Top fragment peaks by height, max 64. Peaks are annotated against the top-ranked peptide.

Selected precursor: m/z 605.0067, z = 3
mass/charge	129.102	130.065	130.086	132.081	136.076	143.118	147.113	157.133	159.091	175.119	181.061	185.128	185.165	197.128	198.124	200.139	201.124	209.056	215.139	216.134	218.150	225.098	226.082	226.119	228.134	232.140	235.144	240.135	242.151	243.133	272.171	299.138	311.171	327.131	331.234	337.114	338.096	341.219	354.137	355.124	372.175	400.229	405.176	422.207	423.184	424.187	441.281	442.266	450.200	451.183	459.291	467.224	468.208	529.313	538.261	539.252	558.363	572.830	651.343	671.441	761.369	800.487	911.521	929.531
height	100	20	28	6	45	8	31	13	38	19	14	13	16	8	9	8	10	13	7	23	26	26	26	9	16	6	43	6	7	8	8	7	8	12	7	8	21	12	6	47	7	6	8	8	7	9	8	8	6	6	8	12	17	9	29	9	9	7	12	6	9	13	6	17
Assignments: y1 +K (147.113), y2 +A (218.150), y3 +I (331.234), y4 +Q (459.291), y5 +V (558.363), y6 +L (671.441), y7 +E (800.487), y8 +E (929.531), y9^2+ +K (529.313), y10^2+ +S (572.830), y1-H2O (129.102), y1-NH3 (130.086), y2-H2O (200.139), y2-NH3 (201.124), y4-H2O (441.281), y4-NH3 (442.266), y8-H2O (911.521), b2-H2O (225.098), b2-NH3 (226.082), b3-H2O (354.137), b3-NH3 (355.124), b4-H2O (467.224), b4-NH3 (468.208), b5-H2O (538.261), b5-NH3 (539.252), b6-H2O (651.343), internal-LVQ (341.219), internal-EEL (372.175)
Rank 1: QNELALSKEELVQIAK
ID confidence: 0.99
Elemental formula: C79H137N21O27
Theoretical neutral mass: 1811.9993 Da
Mass error: -0.6 ppm
Share of listed intensity explained: 52%
Cleavages seen: 10 of 15
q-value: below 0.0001
Precursor neutral mass: 1811.998 Da
Order not shown by the fragments: Q1-L6

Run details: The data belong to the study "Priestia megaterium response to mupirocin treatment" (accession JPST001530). The sample is from Priestia megaterium NBRC 15308 = ATCC 14581. Proteomic analysis of Priestia megaterium cells on a Q Exactive mass spectrometer. Digest: trypsin. Instrument of acquisition: Q Exactive.